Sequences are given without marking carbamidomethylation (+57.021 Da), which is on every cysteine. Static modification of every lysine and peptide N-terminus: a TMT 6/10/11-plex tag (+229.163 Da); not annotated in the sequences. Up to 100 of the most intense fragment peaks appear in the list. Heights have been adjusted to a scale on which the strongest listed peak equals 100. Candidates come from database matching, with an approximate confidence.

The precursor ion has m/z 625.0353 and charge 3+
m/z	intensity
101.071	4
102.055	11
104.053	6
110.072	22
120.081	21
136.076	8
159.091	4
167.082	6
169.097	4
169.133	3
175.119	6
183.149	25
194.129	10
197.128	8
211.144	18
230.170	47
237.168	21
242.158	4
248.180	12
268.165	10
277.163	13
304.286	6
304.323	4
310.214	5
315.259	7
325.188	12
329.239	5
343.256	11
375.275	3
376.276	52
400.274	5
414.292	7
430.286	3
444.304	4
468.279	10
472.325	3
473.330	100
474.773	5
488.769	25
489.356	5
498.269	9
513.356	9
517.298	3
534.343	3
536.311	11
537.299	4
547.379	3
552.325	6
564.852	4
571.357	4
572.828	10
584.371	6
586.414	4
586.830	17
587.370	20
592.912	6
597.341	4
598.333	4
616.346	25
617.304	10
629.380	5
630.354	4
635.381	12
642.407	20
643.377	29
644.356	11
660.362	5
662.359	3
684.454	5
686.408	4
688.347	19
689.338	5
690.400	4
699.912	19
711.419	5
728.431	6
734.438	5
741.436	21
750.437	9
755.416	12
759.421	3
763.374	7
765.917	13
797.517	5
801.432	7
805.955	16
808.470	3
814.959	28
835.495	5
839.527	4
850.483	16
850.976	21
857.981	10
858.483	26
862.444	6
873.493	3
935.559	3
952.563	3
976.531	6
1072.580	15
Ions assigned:
376.28,y1 +K
473.33,y2 +P
237.17,y2++
586.41,y3 +L
616.35,y9++
765.92,y12++ +AVE
343.26,b1 +I
414.29,b2 +A
513.36,b3 +V
642.41,b4 +E
952.56,b7 +PVN
315.26,a1
102.06,imm(E)
230.17,cleaved tag
Suggested sequence: IAVEPVNPSELPK with a sodium ion in place of a proton (+21.982 Da) (unlocalised), probability 90%
Protein match: 116 kDa U5 small nuclear ribonucleoprotein component (Eftud2, F1LM66)
Protein's organism: Rattus norvegicus

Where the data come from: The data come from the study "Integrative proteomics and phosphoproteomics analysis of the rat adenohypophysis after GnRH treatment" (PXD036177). organism=Rattus norvegicus. Sample conditions: material: adenohypophysis; multiplexed conditions: negative control and GnRH (gonadorelin) treated. Enzyme used for proteolysis: trypsin. Mass spectrometer Q Exactive HF, fragmentation HCD.